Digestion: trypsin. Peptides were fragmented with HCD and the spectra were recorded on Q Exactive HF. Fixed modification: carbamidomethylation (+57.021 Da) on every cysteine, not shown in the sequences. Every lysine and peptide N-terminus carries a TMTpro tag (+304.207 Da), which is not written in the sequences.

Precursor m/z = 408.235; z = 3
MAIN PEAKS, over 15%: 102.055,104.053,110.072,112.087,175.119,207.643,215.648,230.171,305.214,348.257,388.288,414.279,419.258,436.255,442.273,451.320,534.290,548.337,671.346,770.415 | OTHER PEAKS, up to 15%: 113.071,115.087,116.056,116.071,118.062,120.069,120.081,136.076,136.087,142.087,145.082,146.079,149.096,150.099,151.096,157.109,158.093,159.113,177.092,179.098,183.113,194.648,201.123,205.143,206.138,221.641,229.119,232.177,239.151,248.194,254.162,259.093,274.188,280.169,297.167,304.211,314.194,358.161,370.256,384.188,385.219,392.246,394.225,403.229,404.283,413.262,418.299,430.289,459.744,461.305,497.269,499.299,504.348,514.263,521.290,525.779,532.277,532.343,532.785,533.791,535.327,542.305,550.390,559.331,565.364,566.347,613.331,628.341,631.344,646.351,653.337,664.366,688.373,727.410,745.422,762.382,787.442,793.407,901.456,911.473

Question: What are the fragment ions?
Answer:
175.119 → y1 +R
430.289 → y3 +VR
215.648 → y3^2
559.331 → y4 +E
280.169 → y4^2
688.373 → y5 +E
787.442 → y6 +V
394.225 → y6^2
436.255 → b1 +M
535.327 → b2 +V
664.366 → b3 +E
793.407 → b4 +E
157.109 → y1-18
158.093 → y1-17
314.194 → y2-17
413.262 → y3-17
542.305 → y4-17
671.346 → y5-17
770.415 → y6-17
385.219 → y6-18^2
646.351 → b3-18
358.161 → VEE internal
514.263 → EEVR internal
102.055 → Imm-E
104.053 → Imm-M
112.087 → Imm-R-17
305.214 → intact tag

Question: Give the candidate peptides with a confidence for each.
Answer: MVEEVRR (confidence 0.98)